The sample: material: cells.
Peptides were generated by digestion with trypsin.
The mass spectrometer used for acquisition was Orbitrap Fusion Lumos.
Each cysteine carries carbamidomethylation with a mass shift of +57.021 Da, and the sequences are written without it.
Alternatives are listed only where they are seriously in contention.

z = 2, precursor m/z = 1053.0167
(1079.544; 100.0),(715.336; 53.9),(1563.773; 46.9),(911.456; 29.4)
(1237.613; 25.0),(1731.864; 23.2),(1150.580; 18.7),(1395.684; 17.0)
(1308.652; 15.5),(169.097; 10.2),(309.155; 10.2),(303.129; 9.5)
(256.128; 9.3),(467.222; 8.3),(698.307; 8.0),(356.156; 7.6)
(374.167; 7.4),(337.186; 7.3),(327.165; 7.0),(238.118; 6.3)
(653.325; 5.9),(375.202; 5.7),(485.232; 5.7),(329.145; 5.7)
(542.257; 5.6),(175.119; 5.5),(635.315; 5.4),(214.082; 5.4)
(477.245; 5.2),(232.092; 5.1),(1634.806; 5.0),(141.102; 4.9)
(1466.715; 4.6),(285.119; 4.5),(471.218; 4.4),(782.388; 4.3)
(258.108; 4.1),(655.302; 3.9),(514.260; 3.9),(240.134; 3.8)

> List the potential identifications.
SSGAAPAPASASAPAPVPGGEAER
Confidence in the match: very strong, 99%

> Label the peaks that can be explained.
141.102 is int. AP-CO; 169.097 is int. AP; 175.119 is y1; 214.082 is b3-H2O; 232.092 is b3; 238.118 is int. PAS-H2O; 240.134 is int. AAP; 256.128 is int. PAS; 258.108 is int. GEA; 285.119 is b4-H2O; 303.129 is b4; 327.165 is int. APAS; 337.186 is int. APAP; 356.156 is b5-H2O; 374.167 is b5; 375.202 is y3; 471.218 is b6; 485.232 is int. PASASA; 514.260 is a7; 542.257 is b7; 698.307 is y7-NH3; 715.336 is y7; 782.388 is y17^2+; 911.456 is y9; 1079.544 is y11; 1150.580 is y12; 1237.613 is y13; 1308.652 is y14; 1395.684 is y15; 1466.715 is y16; 1563.773 is y17; 1634.806 is y18; 1731.864 is y19

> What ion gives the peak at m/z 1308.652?
The peak at m/z 1308.652 is the ion y14, which here means the last 14 residues (ASAPAPVPGGEAER), charge 1+.

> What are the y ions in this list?
y1, y3, y7, y9, y11, y12, y13, y14, y15, y16, y17, y18 and y19.